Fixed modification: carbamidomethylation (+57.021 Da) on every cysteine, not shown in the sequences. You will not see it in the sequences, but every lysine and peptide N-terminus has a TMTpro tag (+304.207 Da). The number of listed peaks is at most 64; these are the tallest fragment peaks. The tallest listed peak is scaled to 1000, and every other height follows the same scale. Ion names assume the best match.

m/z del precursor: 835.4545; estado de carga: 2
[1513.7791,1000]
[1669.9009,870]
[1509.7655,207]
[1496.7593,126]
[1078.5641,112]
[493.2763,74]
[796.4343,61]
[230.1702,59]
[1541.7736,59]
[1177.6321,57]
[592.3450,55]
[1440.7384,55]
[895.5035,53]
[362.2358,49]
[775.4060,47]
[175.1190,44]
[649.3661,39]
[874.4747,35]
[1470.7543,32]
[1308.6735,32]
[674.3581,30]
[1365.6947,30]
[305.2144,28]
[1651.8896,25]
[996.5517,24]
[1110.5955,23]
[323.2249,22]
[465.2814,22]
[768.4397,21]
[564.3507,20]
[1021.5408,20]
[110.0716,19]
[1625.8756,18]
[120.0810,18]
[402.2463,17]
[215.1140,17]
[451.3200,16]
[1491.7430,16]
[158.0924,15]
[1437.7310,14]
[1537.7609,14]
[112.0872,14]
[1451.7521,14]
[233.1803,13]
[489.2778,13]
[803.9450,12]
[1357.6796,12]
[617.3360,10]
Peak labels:
y1 175.1190
y4 402.2463
y5 489.2778
y7 617.3360
y8 674.3581
y9 775.4060
y10 874.4747
y11 1021.5408
y12 1078.5641
y13 1177.6321
y14 1308.6735
b1 362.2358
b2 493.2763
b3 592.3450
b4 649.3661
b5 796.4343
b6 895.5035
b7 996.5517
b9 1110.5955
y1-NH3 158.0924
y2-NH3 215.1140
a2 465.2814
a3 564.3507
a5 768.4397
parent 1669.9009
imm(R-NH3) 112.0872
imm(F) 120.0810
cleaved tag 305.2144
Best match: GMVGFVTGGASGLGR
Est. probability: 99%
Mods: only the fixed ones
Chemical formula: C66[13C]7H121N19[15N]2O21S
Monoisotopic mass: 1668.8942 Da
Explained intensity: 51%
Bonds covered: 12 of 14
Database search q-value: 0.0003
Taxon: Python bivittatus
Residues whose order the peaks leave open: G12-G14

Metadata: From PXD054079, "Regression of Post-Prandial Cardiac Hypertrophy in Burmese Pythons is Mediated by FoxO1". The biological source of the sample is Python bivittatus. Experimental condition: material: heart ventricle tissue; mixed: pooled feeding timepoints (TMT multiplex). Digestion was done with trypsin. The mass spectrometer was Q Exactive HF-X. The peak lists were processed by MaxQuant, which moves fragments of known charge to their 1+ m/z.